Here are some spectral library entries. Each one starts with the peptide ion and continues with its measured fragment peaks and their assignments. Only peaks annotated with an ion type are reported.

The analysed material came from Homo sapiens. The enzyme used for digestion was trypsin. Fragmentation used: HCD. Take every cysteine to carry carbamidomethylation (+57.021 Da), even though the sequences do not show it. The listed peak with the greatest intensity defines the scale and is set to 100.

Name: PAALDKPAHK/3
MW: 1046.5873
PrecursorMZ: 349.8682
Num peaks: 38
110.071 34 H immonium
115.086 10 AA-CO internal
129.102 100 y(1)-H2O+
130.086 18 y(1)-NH3+
141.102 42 a(2)+
143.081 12 AA internal
147.113 16 y(1)+
157.133 14 AL-CO internal
169.097 50 b(2)+
185.128 7 AL internal
209.102 10 AH internal
226.634 20 y(4)++
240.134 63 b(3)+
244.128 11 DK internal
266.160 26 y(2)-H2O+
284.172 34 y(2)+
289.668 13 b(6)-H2O++
290.681 6 y(5)++
300.155 8 ALD internal
306.156 23 PAH internal
325.224 13 a(4)+
337.197 7 y(3)-H2O+
343.865 7 precursor-H2O+++
353.217 9 b(4)+
355.206 12 y(3)+
371.191 7 AALD internal
404.736 10 y(7)++
431.248 7 y(8)-H2O++
434.251 35 y(4)-H2O+
440.256 13 y(8)++
452.261 71 y(4)+
466.769 8 y(9)-H2O++
468.248 18 b(5)+
475.774 15 y(9)++
580.352 11 y(5)+
677.369 4 y(6)-H2O+
695.383 15 y(6)+
808.461 4 y(7)+
How sure: very strong

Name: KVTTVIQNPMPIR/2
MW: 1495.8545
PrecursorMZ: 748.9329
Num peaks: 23
158.092 4 y(1)-NH3+
175.119 43 y(1)+
201.123 16 VT internal
210.160 7 b(2)-H2O+
228.170 28 b(2)+
311.208 4 b(3)-H2O+
329.217 9 b(3)+
368.230 6 y(3)-NH3+
385.254 28 y(3)+
415.257 7 TTVI internal
501.336 9 a(5)+
511.324 9 b(5)-H2O+
529.333 26 b(5)+
613.351 50 y(5)+
727.388 42 y(6)+
739.926 17 precursor-H2O++
838.424 6 y(7)-NH3+
855.448 59 y(7)+
968.530 100 y(8)+
1067.601 39 y(9)+
1168.655 48 y(10)+
1269.698 100 y(11)+
1368.774 25 y(12)+
How sure: very strong

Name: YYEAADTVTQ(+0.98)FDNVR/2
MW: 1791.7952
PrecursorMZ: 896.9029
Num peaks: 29
136.076 59 Y immonium
175.119 17 y(1)+
201.086 3 EA internal
231.098 3 TQ(+0.98) internal
265.119 4 YE-CO internal
293.113 12 YE internal
299.139 100 a(2)+
327.134 54 b(2)+
364.150 17 YEA internal
387.151 4 EAAD internal
388.231 26 y(3)+
435.186 7 YEAA internal
456.177 23 b(3)+
499.216 3 a(4)+
503.256 7 y(4)+
527.214 12 b(4)+
598.252 4 b(5)+
650.328 25 y(5)+
779.368 22 y(6)+
880.415 90 y(7)+
979.483 37 y(8)+
1080.534 40 y(9)+
1177.548 9 y(10)-H2O+
1195.560 51 y(10)+
1248.597 4 y(11)-H2O+
1266.597 43 y(11)+
1337.631 37 y(12)+
1448.666 8 y(13)-H2O+
1466.685 26 y(13)+
How sure: very strong